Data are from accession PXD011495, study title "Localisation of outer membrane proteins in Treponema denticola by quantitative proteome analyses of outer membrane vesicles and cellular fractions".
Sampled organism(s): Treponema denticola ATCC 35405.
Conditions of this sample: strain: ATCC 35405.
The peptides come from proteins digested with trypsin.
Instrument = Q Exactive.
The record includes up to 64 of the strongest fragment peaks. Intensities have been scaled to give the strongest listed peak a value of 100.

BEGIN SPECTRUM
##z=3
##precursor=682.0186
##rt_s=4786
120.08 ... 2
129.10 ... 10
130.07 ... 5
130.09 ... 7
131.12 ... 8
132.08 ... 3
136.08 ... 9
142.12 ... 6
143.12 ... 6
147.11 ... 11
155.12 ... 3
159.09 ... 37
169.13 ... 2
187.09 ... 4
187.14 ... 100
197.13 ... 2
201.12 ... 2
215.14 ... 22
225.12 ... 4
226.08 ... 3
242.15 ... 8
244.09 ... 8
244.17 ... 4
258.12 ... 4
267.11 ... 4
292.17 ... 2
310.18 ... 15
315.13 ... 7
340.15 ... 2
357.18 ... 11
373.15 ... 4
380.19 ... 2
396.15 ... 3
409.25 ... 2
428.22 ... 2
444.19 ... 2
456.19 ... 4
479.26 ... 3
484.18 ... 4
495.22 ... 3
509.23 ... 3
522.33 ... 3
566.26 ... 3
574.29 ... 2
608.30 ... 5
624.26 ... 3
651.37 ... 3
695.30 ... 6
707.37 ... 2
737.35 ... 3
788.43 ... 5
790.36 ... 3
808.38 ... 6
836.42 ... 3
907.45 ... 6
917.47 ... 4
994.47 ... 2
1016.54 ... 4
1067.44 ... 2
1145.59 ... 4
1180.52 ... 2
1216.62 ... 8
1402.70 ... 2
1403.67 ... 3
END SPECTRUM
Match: TILQDAWAEVEHELVYK (confidence 99%)
Molecular formula: C94H142N22O29
Mass error: +1.3 ppm
Cleavages seen: 12 of 16
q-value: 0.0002
Order not fixed by the main ion series: T1-I2, L3-A6
Interpreted peaks: 129.10 y1-H2O+, 130.09 y1-NH3+, 136.08 imm Y, 147.11 y1+, 159.09 imm W, 187.14 a2+, 197.13 b2-H2O+, 215.14 b2+, 242.15 int LQ, 244.09 int QD, 258.12 int AW, 267.11 int EH, 292.17 y2-H2O+, 310.18 y2+, 315.13 int QDA, 357.18 int LQD, 373.15 int DAW, 380.19 int HEL, 396.15 int EHE, 409.25 y3+, 428.22 int LQDA, 444.19 int DAWA, 479.26 int HELV, 495.22 int EVEH, 509.23 int EHEL, 522.33 y4+, 651.37 y5+, 788.43 y6+, 917.47 y7+, 1016.54 y8+, 1145.59 y9+, 1216.62 y10+, 1402.70 y11+